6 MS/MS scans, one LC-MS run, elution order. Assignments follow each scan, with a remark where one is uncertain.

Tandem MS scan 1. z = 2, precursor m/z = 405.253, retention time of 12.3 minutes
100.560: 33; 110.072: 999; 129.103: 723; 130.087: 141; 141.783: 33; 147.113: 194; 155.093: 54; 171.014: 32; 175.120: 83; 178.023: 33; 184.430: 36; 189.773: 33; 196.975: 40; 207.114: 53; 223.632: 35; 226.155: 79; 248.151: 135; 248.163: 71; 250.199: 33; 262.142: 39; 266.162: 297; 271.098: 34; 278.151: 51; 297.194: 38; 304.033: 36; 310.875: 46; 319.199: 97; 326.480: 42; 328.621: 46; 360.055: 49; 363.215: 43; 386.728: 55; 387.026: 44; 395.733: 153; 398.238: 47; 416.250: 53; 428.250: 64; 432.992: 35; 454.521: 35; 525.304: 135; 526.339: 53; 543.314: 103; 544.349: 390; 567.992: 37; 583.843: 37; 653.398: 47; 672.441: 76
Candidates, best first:
1. HKPKATK, highly likely
Annotation:
110.072	immonium H
129.103	y1-H2O
130.087	y1-NH3
147.113	y1
226.155	int(KP)
248.151	b2-H2O
248.163	y2
266.162	b2
297.194	int(PKA)
319.199	y3
363.215	b3
398.238	int(PKAT)
526.339	y5-H2O
544.349	y5
672.441	y6

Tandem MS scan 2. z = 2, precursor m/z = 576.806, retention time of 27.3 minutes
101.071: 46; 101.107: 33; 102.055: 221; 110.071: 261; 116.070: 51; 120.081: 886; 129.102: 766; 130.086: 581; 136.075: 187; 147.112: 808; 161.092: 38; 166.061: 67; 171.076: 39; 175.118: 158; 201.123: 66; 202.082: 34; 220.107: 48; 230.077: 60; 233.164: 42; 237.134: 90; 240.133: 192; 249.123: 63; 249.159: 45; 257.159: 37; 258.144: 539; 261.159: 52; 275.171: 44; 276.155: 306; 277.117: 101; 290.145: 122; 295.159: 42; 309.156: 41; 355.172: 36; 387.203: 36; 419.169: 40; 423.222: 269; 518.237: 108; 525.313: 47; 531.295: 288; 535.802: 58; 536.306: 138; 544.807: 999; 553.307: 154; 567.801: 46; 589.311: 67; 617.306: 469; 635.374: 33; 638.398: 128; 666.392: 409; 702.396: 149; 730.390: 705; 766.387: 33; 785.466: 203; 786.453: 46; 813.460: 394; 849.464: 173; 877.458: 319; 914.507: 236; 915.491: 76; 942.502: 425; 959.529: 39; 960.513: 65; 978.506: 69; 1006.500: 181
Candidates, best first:
1. M(+15.99)RDVVLFEK, almost certain
Annotation:
101.107	immonium K
102.055	immonium E
120.081	immonium F
129.102	y1-H2O
130.086	y1-NH3
147.112	y1
233.164	int(LF-CO)
249.123	int(FE-CO)
258.144	y2-H2O
261.159	int(LF)
276.155	y2
277.117	int(FE)
309.156	b5²⁺
355.172	b3-CH4SO
419.169	b3
423.222	y3
518.237	b4
536.306	y4
544.807	precursor-CH4SO²⁺
553.307	b5-CH4SO
567.801	precursor-H2O²⁺
589.311	a5
617.306	b5
635.374	y5
666.392	b6-CH4SO
702.396	a6
730.390	b6
813.460	b7-CH4SO
849.464	y7
877.458	b7
942.502	b8-CH4SO
978.506	a8
1006.500	b8

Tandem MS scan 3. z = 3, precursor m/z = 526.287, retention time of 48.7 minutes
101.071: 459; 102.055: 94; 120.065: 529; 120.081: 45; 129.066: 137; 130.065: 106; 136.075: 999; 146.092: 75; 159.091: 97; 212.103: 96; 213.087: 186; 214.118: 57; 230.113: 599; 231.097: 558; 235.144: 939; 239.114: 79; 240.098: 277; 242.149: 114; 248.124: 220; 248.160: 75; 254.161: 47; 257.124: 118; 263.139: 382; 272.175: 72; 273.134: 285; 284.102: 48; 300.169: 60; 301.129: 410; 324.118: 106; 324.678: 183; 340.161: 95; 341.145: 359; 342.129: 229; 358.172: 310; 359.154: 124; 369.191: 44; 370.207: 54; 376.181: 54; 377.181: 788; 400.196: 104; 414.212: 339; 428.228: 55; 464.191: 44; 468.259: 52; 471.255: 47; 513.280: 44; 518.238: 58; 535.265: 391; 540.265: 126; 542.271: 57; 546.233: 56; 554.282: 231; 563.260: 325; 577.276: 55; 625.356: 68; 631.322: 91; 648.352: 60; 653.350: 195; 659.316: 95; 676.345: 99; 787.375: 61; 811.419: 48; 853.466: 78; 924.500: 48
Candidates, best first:
1. RPWNVASLIYETK, almost certain
Annotation:
102.055	immonium E
136.075	immonium Y
159.091	immonium W
248.160	y2
254.161	b2
540.265	y4
554.282	b4
625.356	a5
653.350	b5
811.419	b7
853.466	y7
924.500	b8

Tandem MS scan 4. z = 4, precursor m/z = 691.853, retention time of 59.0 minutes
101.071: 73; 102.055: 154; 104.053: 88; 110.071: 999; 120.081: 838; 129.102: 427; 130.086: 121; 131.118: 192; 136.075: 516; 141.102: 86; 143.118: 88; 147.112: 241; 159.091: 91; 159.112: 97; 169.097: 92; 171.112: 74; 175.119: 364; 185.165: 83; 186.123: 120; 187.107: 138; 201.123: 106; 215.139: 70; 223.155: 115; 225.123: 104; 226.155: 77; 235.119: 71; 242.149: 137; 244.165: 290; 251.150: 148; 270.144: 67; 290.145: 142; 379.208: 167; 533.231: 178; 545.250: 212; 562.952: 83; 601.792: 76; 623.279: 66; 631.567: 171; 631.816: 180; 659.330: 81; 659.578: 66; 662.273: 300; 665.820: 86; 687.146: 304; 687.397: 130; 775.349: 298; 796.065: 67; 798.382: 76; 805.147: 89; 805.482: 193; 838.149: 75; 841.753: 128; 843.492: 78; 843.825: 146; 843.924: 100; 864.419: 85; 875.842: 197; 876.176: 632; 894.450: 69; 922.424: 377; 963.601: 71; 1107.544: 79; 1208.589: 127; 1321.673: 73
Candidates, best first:
1. THPHPWHRHGSLLLDEHYGHLPK, highly likely
Annotation:
102.055	immonium E
110.071	immonium H
129.102	y1-H2O
130.086	y1-NH3
136.075	immonium Y
147.112	y1
159.091	immonium W
226.155	y2-H2O
244.165	y2
665.820	b11²⁺
1107.544	b18²⁺
1208.589	y10
1321.673	y11

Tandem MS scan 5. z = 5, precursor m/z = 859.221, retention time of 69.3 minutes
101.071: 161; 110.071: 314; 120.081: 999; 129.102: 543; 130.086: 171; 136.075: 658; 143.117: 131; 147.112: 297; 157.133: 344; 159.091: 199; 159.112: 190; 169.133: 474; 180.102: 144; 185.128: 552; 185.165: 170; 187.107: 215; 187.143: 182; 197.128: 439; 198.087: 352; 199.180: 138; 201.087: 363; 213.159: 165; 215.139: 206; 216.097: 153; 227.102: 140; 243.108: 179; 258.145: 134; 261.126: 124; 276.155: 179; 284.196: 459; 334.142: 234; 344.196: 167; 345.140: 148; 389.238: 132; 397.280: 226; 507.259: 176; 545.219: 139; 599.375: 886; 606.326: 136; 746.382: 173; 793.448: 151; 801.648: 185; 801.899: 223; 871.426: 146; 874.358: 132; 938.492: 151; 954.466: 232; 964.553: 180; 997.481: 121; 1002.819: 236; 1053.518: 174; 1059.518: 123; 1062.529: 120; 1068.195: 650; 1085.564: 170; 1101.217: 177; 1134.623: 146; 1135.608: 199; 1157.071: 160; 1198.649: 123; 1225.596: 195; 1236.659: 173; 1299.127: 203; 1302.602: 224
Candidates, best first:
1. GSAEAELM(+15.99)SVVPVFYVFHYLETGNHWNIFHSDPLIEK, highly likely
Annotation:
110.071	immonium H
120.081	immonium F
129.102	y1-H2O
130.086	y1-NH3
136.075	immonium Y
147.112	y1
159.091	immonium W
159.112	int(SV-CO)
169.133	int(VP-CO)
187.107	int(SV)
197.128	int(VP)
198.087	b3-H2O
201.087	int(AE)
216.097	b3
258.145	y2-H2O
261.126	int(LM(+15.99))
276.155	y2
334.142	int(M(+15.99)SV)
344.196	int(PVF)
345.140	b4
389.238	y3
507.259	int(PVFY)
545.219	b6
599.375	y5
606.326	int(PVFYV)
874.358	b9-H2O
938.492	y8
954.466	y16²⁺
1002.819	y24³⁺
1068.195	y26³⁺
1085.564	y9
1101.217	y27³⁺
1157.071	y19²⁺
1198.649	y10
1225.596	y20²⁺
1299.127	y21²⁺

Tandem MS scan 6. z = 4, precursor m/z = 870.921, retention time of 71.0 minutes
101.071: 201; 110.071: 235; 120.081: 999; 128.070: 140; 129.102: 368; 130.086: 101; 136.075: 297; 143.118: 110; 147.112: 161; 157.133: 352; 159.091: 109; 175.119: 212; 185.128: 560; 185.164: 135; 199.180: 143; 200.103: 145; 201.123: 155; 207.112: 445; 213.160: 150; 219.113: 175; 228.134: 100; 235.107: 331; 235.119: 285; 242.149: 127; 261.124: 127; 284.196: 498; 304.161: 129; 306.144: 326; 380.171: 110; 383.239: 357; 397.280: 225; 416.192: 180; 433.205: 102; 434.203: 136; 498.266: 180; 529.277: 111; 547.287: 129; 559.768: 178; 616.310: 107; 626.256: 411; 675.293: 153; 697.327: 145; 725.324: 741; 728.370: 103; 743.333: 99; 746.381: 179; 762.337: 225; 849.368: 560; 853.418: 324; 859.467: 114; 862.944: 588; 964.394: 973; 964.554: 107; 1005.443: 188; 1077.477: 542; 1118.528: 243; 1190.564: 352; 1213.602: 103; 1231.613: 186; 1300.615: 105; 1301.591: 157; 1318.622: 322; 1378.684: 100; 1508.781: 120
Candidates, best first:
1. SFAAGIQALGGTNINDAM(+15.99)LMAVQLLDSSNQEER, about even
2. SFAAGIQALGGTNINDAMLM(+15.99)AVQLLDSSNQEER, about even
The peaks do not settle the modification site.
Annotation, assuming the first:
101.071	immonium Q
120.081	immonium F
157.133	int(AL-CO)
175.119	y1
185.128	int(AL)
200.103	int(QA)
207.112	a2
219.113	int(FA)
228.134	int(NI)
235.107	b2
242.149	int(IQ)
261.124	int(M(+15.99)L)
304.161	y2
306.144	b3
416.192	b5-H2O
433.205	y3
434.203	b5
529.277	b6-H2O
547.287	b6
728.370	b8-H2O
746.381	b8
762.337	y6
849.368	y7
859.467	b9
964.394	y8
1077.477	y9
1190.564	y10
1300.615	y11-H2O
1301.591	y11-NH3
1318.622	y11

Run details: Organisms in this study: Homo sapiens and Mycobacterium tuberculosis H37Rv. Experimental condition: material: exhaled breath condensate; extract: total protein, trypsin digest. Proteins were subjected to digestion with trypsin. Recorded on Q Exactive HF-X.